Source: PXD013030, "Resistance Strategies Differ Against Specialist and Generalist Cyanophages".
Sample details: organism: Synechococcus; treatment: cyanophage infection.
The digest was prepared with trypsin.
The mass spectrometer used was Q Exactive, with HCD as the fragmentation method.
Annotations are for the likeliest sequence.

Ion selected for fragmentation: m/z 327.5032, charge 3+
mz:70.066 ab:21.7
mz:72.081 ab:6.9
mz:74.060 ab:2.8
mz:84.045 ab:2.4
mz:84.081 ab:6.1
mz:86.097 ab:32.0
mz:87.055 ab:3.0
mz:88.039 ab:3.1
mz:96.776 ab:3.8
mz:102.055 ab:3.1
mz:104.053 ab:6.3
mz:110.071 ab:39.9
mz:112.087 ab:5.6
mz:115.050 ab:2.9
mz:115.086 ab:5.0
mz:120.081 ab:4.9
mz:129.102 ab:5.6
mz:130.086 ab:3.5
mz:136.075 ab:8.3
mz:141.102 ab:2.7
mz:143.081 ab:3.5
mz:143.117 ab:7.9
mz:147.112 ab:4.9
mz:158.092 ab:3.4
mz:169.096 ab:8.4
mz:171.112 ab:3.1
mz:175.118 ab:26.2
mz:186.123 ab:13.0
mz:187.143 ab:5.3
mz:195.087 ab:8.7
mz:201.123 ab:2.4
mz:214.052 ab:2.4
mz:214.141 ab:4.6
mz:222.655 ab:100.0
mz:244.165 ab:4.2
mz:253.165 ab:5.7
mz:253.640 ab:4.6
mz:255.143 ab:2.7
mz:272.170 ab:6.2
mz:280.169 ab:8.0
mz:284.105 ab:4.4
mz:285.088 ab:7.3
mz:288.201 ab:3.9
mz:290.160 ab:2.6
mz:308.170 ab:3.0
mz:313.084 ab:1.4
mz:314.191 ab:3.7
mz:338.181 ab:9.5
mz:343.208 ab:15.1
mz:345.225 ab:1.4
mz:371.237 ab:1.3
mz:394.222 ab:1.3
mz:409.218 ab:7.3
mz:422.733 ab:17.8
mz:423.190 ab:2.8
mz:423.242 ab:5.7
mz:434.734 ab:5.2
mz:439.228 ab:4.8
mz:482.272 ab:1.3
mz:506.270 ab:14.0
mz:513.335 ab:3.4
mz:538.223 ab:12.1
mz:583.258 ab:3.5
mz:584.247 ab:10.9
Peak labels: 70.066 imm P, 74.060 imm T, 104.053 imm M, 112.087 imm R-NH3, 136.075 imm Y, 158.092 y1-NH3, 175.118 y1, 253.640 y4(2+), 338.181 y2, 409.218 y3, 506.270 y4
Likeliest peptide: GTK[Carbamidomethyl]MPAYR, 0.50 / [Carbamidomethyl]-GTKMPAYR, 0.25 / GTKM[Carbamidomethyl]PAYR, 0.10 / other, 0.15